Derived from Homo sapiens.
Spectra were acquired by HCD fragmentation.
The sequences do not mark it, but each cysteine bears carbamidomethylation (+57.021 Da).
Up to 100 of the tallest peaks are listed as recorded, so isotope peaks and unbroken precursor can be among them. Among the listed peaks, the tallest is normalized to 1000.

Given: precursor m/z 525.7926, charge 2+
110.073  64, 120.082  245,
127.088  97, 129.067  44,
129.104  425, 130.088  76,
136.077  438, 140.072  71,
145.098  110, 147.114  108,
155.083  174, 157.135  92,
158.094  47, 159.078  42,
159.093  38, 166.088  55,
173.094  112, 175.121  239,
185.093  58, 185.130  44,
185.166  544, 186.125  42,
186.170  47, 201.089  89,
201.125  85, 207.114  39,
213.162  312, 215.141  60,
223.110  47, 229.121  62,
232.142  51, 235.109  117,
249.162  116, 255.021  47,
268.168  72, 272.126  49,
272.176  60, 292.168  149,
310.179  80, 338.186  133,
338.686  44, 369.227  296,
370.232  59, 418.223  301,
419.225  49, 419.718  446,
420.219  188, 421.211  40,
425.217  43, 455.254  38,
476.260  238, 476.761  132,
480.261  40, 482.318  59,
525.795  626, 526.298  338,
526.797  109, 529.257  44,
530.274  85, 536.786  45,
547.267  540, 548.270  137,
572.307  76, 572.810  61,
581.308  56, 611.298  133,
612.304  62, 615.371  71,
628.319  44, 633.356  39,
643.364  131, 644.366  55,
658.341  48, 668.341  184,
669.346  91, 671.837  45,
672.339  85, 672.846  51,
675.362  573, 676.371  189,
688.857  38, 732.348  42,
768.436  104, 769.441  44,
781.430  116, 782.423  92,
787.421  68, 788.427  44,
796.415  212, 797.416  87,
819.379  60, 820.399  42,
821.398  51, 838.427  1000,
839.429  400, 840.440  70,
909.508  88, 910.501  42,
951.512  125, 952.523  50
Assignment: VLYKEWGR
ID confidence: high, 99%
Modified residues: none
Monoisotopic mass: 1049.5658 Da
Share of listed intensity explained: 57%
Protein: Leukocyte immunoglobulin-like receptor subfamily A member 3 (LILRA3, Q8N6C8)
Measured neutral mass: 1049.571 Da
Fragment annotation: {"136.077": "immonium Y", "158.094": "y1-NH3", "159.093": "immonium W", "175.121": "y1", "185.166": "a2", "186.170": "a2 13C", "213.162": "b2", "232.142": "y2", "292.168": "internal YK", "338.186": "y5++", "338.686": "y5++ 13C", "418.223": "y3", "419.225": "y3 13C", "419.718": "y6++", "420.219": "y6++ 13C", "421.211": "internal YKE", "476.260": "y7++", "476.761": "y7++ 13C", "525.795": "prec++", "526.298": "prec++ 13C", "526.797": "prec++ 13C2", "529.257": "y4-H2O", "547.267": "y4", "548.270": "y4 13C", "658.341": "y5-NH3", "675.362": "y5", "676.371": "y5 13C", "821.398": "y6-NH3", "838.427": "y6", "839.429": "y6 13C", "951.512": "y7", "952.523": "y7 13C"}